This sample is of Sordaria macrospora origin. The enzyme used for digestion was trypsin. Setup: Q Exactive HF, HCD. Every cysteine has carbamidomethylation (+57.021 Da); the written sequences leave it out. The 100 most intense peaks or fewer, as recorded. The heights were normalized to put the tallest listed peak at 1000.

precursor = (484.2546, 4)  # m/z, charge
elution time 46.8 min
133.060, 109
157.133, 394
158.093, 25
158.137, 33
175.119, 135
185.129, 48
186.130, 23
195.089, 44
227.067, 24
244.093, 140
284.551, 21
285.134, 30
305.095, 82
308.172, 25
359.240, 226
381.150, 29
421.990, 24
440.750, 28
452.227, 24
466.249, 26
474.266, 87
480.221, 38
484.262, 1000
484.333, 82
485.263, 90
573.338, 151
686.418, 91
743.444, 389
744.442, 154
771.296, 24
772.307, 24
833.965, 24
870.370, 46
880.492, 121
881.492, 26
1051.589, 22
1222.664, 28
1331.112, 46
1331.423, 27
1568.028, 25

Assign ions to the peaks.
175.119 -> y(1); 359.240 -> y(3); 474.266 -> y(4); 573.338 -> y(5); 686.418 -> y(6); 743.444 -> y(7); 880.492 -> y(8); 440.750 -> y(8)++; 1222.664 -> y(12); 185.129 -> b(2); 158.093 -> y(1)-NH3; 157.133 -> a(2); 195.089 -> int HG; 244.093 -> int DQ; 285.134 -> int FH; 308.172 -> int AVH; 381.150 -> int HGDA; 158.137 -> a(2) iso1; 744.442 -> y(7) iso1; 881.492 -> y(8) iso1

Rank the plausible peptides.
ALDQFHGDAVHGLVDALR
Confidence: 99%

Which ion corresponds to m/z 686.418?
The ion at m/z 686.418 is y(6), corresponding to the last 6 residues (LVDALR), charge 1+.

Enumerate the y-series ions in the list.
y1, y3, y4, y5, y6, y7, y8 and y12.

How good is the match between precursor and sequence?
The computed m/z is 484.2524; the error is therefore +4.5 ppm.

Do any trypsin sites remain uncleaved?
Zero missed sites.